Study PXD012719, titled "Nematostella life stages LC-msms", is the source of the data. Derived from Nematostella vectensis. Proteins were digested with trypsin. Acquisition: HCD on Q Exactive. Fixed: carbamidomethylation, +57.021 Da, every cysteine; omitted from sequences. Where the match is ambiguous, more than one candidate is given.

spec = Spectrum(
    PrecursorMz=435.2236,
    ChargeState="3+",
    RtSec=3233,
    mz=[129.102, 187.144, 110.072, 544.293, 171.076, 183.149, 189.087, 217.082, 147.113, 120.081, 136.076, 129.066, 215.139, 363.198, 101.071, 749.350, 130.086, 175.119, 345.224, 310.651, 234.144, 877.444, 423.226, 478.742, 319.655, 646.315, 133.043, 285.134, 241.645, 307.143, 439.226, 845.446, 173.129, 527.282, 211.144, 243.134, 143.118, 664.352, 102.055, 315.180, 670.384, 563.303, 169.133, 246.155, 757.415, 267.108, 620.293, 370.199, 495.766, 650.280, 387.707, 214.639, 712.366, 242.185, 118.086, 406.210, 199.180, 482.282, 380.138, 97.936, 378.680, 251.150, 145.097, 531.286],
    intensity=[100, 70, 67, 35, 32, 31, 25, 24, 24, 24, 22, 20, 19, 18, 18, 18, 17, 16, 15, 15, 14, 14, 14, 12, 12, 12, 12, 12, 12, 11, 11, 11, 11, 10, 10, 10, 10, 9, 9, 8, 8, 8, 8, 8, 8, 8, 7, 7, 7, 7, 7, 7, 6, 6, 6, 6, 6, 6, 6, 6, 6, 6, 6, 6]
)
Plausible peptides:
* TDPLKVEDVCK, 0.99
PTMs: only the fixed ones
Elemental formula: C55H94N14O20S
Theoretical neutral mass: 1302.6490 Da
Mass error: +0.0 ppm
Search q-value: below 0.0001
Source protein: phosphoethanolamine N-methyltransferase (NEMVEDRAFT_v1g245654, A7SJF3)
Protein positions: 33-43
Order not fixed by the main ion series: T1-D2, E7-D8
Marked peaks: 147.11 y_1 +K, 307.14 y_2 +C, 406.21 y_3 +V, 650.28 y_5 +ED, 749.35 y_6 +V, 877.44 y_7 +K, 439.23 y_7^2, 495.77 y_8^2 +L, 544.29 y_9^2 +P, 363.20 y_9^3, 217.08 b_2 +TD, 129.10 y_1-H2O, 130.09 y_1-NH3, 189.09 a_2, 102.06 imm(E), 133.04 imm(C(cam))